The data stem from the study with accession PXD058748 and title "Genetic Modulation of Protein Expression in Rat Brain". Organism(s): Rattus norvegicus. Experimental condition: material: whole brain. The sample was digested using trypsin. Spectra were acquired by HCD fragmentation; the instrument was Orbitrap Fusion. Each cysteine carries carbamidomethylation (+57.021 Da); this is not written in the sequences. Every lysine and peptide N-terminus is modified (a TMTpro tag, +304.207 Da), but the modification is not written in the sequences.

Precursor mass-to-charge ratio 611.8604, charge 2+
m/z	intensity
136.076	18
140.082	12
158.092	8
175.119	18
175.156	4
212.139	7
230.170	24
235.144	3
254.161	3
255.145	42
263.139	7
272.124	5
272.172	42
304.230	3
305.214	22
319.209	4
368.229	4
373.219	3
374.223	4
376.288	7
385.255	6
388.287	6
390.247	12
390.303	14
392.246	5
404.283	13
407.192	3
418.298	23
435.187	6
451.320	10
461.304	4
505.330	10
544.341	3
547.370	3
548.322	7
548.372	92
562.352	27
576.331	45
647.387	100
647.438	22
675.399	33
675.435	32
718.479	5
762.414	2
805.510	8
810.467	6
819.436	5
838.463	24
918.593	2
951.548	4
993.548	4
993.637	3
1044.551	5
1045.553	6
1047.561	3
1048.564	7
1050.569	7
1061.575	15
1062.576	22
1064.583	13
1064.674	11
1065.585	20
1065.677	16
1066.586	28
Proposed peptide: VGDVYIPR, 99%
Chemical formula: C50[13C]7H92N12[15N]2O15; Calculated mass: 1221.7042 Da; Explained intensity: 47%; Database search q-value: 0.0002; Protein: Serine/arginine-rich splicing factor 2 (Srsf2, Q6PDU1); Protein's organism: Rattus norvegicus
Identified fragments:
136.076	18	Imm-Y
140.082	12	?
158.092	8	y1-NH3
175.119	18	y1
175.156	4	?
212.139	7	?
230.170	24	?
235.144	3	internal-VY-CO
254.161	3	y2-H2O
255.145	42	y2-NH3
263.139	7	internal-VY
272.124	5	internal-GDV
272.172	42	y2
304.230	3	?
305.214	22	whole tag
319.209	4	?
368.229	4	y3-NH3
373.219	3	?
374.223	4	?
376.288	7	a1
385.255	6	y3
388.287	6	?
390.247	12	?
390.303	14	?
392.246	5	?
404.283	13	b1
407.192	3	?
418.298	23	?
435.187	6	internal-GDVY
451.320	10	?
461.304	4	b2
505.330	10	?
544.341	3	?
547.370	3	?
548.322	7	y4
548.372	92	?
562.352	27	?
576.331	45	b3
647.387	100	y5
647.438	22	?
675.399	33	b4
675.435	32	?
718.479	5	?
762.414	2	y6
805.510	8	?
810.467	6	a5
819.436	5	y7
838.463	24	b5
918.593	2	?
951.548	4	b6
993.548	4	?
993.637	3	?
1044.551	5	?
1045.553	6	?
1047.561	3	?
1048.564	7	?
1050.569	7	?
1061.575	15	?
1062.576	22	?
1064.583	13	?
1064.674	11	?
1065.585	20	?
1065.677	16	?
1066.586	28	?